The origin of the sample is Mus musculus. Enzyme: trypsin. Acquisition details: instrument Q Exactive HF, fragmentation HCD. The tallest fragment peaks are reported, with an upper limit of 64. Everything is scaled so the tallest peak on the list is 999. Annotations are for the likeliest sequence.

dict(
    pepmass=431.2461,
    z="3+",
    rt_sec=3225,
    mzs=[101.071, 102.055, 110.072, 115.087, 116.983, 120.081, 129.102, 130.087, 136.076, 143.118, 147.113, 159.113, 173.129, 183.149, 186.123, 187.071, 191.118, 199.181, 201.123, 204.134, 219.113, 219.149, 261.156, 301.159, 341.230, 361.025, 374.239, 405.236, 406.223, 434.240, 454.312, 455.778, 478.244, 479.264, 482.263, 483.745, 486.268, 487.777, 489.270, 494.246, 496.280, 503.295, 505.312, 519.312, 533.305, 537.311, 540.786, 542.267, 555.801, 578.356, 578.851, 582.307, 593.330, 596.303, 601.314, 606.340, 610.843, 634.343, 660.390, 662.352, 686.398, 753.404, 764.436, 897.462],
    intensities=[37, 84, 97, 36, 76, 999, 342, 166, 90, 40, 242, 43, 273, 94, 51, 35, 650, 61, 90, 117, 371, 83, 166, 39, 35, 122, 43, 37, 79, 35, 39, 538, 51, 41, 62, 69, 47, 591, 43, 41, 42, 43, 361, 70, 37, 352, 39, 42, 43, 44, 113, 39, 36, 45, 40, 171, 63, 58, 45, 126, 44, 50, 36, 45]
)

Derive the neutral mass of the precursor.
The m/z less the proton mass (1.00728), all multiplied by 3, is 1290.716 Da.

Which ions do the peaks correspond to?
ion	m/z
immonium F	120.081
y1-H2O	129.102
y1-NH3	130.087
y1	147.113
internal-TV-CO	173.129
y2-H2O	186.123
a2	191.118
internal-TV	201.123
y2	204.134
b2	219.113
y3	261.156
y4	374.239
y9-CH4SO 2+	455.778
y9-NH3 2+	479.264
y9 2+	487.777
y10-CH4SO 2+	505.312
y10 2+	537.311
internal-PRTVM[Oxidation]	601.314
y11 2+	610.843

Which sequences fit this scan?
AFVPRTVM[Oxidation]IGGK, 99%

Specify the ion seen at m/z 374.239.
The m/z 374.239 peak is y4, meaning the last 4 residues (IGGK), charge 1+.